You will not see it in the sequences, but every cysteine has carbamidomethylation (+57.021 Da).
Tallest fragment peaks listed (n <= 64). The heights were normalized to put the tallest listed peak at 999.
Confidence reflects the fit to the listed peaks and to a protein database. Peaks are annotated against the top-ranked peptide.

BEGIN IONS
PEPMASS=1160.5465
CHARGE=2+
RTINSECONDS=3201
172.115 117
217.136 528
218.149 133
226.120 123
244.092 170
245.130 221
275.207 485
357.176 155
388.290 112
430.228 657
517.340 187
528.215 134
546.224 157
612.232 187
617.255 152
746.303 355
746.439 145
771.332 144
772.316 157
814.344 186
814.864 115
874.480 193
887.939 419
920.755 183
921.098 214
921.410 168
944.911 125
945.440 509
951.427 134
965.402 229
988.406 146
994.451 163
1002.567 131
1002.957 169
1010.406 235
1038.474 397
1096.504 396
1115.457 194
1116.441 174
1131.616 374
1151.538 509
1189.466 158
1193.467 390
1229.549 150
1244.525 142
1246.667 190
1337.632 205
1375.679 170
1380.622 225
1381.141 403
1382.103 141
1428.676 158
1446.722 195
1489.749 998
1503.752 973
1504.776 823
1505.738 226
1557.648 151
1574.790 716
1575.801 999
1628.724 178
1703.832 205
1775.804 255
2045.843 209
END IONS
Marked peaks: [(217.136, "a2"), (245.130, "b2"), (275.207, "y2"), (388.290, "y3"), (517.340, "y4"), (528.215, "b5-H2O"), (546.224, "b5"), (617.255, "b6"), (746.303, "b7"), (874.480, "y7"), (887.939, "y16++"), (945.440, "y17++"), (994.451, "y18-NH3++"), (1002.567, "y8"), (1002.957, "y18++"), (1038.474, "y19++"), (1131.616, "y9"), (1151.538, "precursor-H2O++"), (1189.466, "b12"), (1246.667, "y10"), (1375.679, "y11"), (1446.722, "y12"), (1503.752, "y13"), (1557.648, "b15-H2O"), (1574.790, "y14"), (1575.801, "y14 isotope"), (1703.832, "y15")]
Peptide candidates:
- MLADDAEAGAEDEKEVEELKK (confidence 99%)
Mods: none
Elemental formula: C96H158N24O40S
Theoretical neutral mass: 2319.0788 Da
Error: -0.1 ppm
Explained intensity: 50%
Cleavages seen: 16 of 20
Source protein: Zinc finger CCCH domain-containing protein 4 (ZC3H4, Q9UPT8)
Residues: 481-501
Observed mass: 2319.078 Da

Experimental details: Sample: Homo sapiens. The sample: strain: K562; treatment: none (nuclear proteome); extract: nuclear extract, FASP digest; method: label-free, SAX fractionation; fraction: SAX pH 3. Cleavage enzyme: trypsin. The method of fragmentation was HCD.